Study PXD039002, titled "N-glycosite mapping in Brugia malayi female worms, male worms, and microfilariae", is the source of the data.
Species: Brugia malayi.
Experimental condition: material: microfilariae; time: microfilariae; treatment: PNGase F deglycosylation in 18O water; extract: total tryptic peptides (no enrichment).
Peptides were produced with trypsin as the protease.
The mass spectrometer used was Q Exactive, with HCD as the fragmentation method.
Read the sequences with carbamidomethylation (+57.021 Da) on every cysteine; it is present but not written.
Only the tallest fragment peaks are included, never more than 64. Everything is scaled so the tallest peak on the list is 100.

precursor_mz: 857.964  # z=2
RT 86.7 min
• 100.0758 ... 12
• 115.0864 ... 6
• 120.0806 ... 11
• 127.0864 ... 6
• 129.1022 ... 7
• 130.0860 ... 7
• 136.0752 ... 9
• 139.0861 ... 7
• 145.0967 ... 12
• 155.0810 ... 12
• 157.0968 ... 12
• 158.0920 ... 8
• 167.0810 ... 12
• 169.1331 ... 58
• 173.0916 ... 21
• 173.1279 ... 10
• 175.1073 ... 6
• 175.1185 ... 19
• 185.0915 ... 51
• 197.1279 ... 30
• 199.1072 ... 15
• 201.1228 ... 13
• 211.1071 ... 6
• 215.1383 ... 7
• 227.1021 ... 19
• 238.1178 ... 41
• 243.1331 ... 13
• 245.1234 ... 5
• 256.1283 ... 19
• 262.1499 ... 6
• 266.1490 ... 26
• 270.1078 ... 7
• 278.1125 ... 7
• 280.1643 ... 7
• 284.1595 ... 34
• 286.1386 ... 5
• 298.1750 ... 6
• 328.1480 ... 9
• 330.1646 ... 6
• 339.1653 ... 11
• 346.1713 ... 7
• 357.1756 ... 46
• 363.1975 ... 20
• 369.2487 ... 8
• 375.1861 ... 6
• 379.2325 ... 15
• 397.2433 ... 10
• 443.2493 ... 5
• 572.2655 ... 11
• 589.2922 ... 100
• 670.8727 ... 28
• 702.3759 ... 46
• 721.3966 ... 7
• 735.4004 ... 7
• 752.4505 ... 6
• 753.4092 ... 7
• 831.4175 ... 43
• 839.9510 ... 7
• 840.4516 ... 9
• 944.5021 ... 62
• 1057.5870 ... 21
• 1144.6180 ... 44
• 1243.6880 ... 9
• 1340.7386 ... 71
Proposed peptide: ATTTPVSILEIPETSR, 99%
Modified residues: none
Formula: C74H127N19O27
Explained intensity: 76%
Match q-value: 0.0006
Organism: Brugia malayi
Specificity: one end was not made by the enzyme
Residues the ladder does not order: A1-T2, P12-E13
Peak assignments: 145.0967 (a2); 155.0810 (b2-H2O); 158.0920 (y1-NH3); 169.1331 (int(PV-CO)); 173.0916 (b2); 173.1279 (int(SI-CO)); 175.1185 (y1); 197.1279 (int(PV)); 199.1072 (int(TP)); 201.1228 (int(SI)); 215.1383 (int(LE-CO)); 227.1021 (int(PE)); 243.1331 (int(LE)); 245.1234 (y2-NH3); 256.1283 (b3-H2O); 262.1499 (y2); 266.1490 (int(PVS-H2O)); 280.1643 (int(TPV-H2O)); 284.1595 (int(PVS)); 298.1750 (int(TPV)); 328.1480 (int(PET)); 346.1713 (y3-NH3); 357.1756 (b4-H2O); 363.1975 (y3); 375.1861 (b4); 397.2433 (int(PVSI)); 443.2493 (int(SILE)); 572.2655 (y5-NH3); 589.2922 (y5); 670.8727 (y12(2+)); 702.3759 (y6); 721.3966 (y13(2+)); 753.4092 (b8-H2O); 831.4175 (y7); 944.5021 (y8); 1057.5870 (y9); 1144.6180 (y10); 1243.6880 (y11); 1340.7386 (y12)